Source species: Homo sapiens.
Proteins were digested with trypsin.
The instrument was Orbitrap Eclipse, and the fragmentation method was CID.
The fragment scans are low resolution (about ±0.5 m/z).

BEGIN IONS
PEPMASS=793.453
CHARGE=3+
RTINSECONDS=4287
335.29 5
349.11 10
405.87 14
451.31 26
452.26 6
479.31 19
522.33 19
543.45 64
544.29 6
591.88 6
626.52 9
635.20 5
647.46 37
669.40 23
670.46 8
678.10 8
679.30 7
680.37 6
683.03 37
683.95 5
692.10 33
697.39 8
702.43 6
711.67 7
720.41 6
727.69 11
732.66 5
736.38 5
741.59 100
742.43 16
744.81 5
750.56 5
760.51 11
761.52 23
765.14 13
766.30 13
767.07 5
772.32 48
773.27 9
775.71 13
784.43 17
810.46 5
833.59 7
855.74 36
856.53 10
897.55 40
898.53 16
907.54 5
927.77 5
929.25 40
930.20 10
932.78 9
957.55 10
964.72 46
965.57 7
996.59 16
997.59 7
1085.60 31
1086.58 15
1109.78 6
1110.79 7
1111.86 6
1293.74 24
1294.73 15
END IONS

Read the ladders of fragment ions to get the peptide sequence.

The neutral mass of the precursor (m/z 793.453, 3+) is 2377.337 Da.

We read the y series from the C-terminus, starting from water plus a proton (19.018):
y1 451.31: +432.29 = K(+304.21)
y2 522.33: +71.02 = A
y3 669.40: +147.07 = possibly F, or M(+15.99)
y4 784.43: +115.03 = D
y5 897.55: +113.12 = L/I
y6 996.59: +99.04 = V
y7 1109.78: +113.19 = L/I
y9 1293.74: +183.96 = a gap that could be A + L/I, or P + S
Subtract the last y ion from the whole peptide (MH+): 1084.60 = an open gap

b series, N-terminal end first, starting from the mass of a proton (1.007):
b? 697.39: +696.38 = an open gap
b? 810.46: +113.07 = L/I
b? 957.55: +147.09 = F
b? 1085.60: +128.05 = Q

What the steps support is {696.38}LFQ{183.96}LVLD{147.07}AK(+304.21); they leave the rest open. Each L may be isoleucine.

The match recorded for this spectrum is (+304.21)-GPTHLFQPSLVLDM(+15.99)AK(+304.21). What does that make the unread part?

(+304.21)-GPTH weighs 696.388, for the gap of 696.38.
PS weighs 184.085, for the gap of 183.96.
M(+15.99) weighs 147.035, for the gap of 147.07.
Total: 2377.332 Da calculated, 2377.337 Da from the precursor.

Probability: 0.99
Matched peaks: 335.29 [y3++]; 349.11 [b4++]; 405.87 [b5++]; 451.31 [y1]; 452.26 [y1 13C]; 479.31 [b6++]; 522.33 [y2]; 543.45 [b7++]; 591.88 [b8++]; 626.52 [b9-H2O++]; 647.46 [y9++]; 669.40 [y3]; 670.46 [y3 13C]; 683.03 [b10-H2O++]; 692.10 [b10++]; 697.39 [b4]; 702.43 [y10-H2O++]; 711.67 [y10++]; 741.59 [b11++]; 784.43 [y4]; 810.46 [b5]; 855.74 [b13++]; 897.55 [y5]; 898.53 [y5 13C]; 929.25 [b14++]; 957.55 [b6]; 964.72 [b15++]; 996.59 [y6]; 997.59 [y6 13C]; 1085.60 [b7]; 1086.58 [b7 13C]; 1109.78 [y7]; 1293.74 [y9]; 1294.73 [y9 13C]